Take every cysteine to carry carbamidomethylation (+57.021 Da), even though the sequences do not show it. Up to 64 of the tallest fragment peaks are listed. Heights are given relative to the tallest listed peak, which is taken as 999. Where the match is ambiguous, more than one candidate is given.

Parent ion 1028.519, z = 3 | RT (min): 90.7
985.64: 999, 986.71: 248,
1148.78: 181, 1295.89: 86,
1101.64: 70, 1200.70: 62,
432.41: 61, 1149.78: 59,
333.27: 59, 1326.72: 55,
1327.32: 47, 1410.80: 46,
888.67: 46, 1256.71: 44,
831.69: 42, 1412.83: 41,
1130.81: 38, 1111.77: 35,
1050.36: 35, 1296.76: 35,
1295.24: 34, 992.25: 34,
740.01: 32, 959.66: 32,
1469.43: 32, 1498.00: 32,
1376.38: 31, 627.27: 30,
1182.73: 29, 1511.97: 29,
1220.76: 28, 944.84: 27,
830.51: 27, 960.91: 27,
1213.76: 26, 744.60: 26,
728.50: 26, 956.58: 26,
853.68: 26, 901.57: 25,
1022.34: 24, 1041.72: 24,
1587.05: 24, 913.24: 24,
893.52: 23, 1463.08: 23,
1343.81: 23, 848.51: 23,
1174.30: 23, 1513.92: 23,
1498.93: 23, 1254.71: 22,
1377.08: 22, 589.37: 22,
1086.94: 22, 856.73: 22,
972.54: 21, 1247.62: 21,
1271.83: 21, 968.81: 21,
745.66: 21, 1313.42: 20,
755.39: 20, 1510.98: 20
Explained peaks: 333.27 y2+ | 432.41 y3+ | 744.60 y6+ | 830.51 b7+ | 831.69 y7+ | 888.67 y8+ | 901.57 b8+ | 985.64 y9+ | 986.71 y9+ iso1 | 992.25 y17++ | 1101.64 b10+ | 1148.78 y10+ | 1149.78 y10+ iso1 | 1200.70 b11+ | 1295.89 y11+ | 1296.76 y11+ iso1 | 1326.72 b24++ | 1376.38 b25++ | 1410.80 y12+ | 1498.00 y13+ | 1498.93 y13+ iso1 | 1587.05 b14+
Peptide call: EELDTNKATVVCLISDFYPGSVNVVWK [0.99]
Modified residues: only the fixed ones | Monoisotopic mass: 3082.5321 Da | Matched intensity: 67% | Cleavages seen: 14 of 26 | Source protein: Ig-like domain-containing protein (JEQ12_007521, A0A836CU14) | Position in protein: 366-392 | Protein's organism: Ovis aries

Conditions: The sample was obtained from Ovis aries. Sample conditions: strain: Ile-de-France; material: granulosa cells from preovulatory follicles; fraction: gel band 3. The digest was prepared with trypsin. Mass spectrometer used: LTQ Orbitrap Velos. Low-resolution MS/MS; allow 0.5 m/z on fragment masses.